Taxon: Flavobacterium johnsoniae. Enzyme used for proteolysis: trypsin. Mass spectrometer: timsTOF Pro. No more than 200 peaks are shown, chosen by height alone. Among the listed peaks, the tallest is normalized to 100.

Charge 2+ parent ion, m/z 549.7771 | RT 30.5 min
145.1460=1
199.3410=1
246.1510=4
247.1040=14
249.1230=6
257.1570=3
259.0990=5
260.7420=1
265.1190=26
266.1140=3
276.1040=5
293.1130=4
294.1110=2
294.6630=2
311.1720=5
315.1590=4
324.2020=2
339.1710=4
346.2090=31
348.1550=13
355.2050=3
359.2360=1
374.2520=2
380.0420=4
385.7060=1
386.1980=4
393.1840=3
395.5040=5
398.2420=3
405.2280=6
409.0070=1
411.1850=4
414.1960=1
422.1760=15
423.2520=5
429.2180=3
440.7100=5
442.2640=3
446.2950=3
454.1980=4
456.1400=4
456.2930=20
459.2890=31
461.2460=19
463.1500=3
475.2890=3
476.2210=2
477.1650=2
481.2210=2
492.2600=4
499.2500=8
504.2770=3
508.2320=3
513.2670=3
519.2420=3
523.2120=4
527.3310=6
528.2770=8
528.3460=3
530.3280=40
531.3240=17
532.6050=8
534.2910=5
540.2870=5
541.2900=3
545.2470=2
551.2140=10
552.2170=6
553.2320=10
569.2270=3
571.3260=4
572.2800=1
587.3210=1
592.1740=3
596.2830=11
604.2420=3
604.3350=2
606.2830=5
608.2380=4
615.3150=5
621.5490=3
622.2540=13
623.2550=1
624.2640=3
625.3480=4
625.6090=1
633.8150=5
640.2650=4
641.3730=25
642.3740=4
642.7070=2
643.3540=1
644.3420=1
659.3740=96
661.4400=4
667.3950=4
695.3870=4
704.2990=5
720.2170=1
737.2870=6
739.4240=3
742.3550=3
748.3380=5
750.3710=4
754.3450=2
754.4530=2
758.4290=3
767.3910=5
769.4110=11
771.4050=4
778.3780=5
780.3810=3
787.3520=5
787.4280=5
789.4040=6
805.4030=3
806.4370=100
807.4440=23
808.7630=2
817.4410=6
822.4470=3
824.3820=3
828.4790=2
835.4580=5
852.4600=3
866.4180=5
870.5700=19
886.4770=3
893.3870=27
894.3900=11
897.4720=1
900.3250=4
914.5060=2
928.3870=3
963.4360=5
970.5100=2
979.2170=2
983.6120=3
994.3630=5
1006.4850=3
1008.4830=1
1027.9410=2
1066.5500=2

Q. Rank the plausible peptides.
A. EYFEALAQK (very high, 99%)

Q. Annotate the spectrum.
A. y5-NH3^2 257.1570 | a2 265.1190 | b2 293.1130 | y3 346.2090 | internal FEA 348.1550 | b3-H2O 422.1760 | y4-NH3 442.2640 | y4 459.2890 | y5 530.3280 | b4 569.2270 | b5-H2O 622.2540 | b5-H2O 13C 623.2550 | b5 640.2650 | y6-H2O 641.3730 | y6-H2O 13C 642.3740 | y6 659.3740 | y7-NH3 789.4040 | y7 806.4370 | y7 13C 807.4440 | b7 824.3820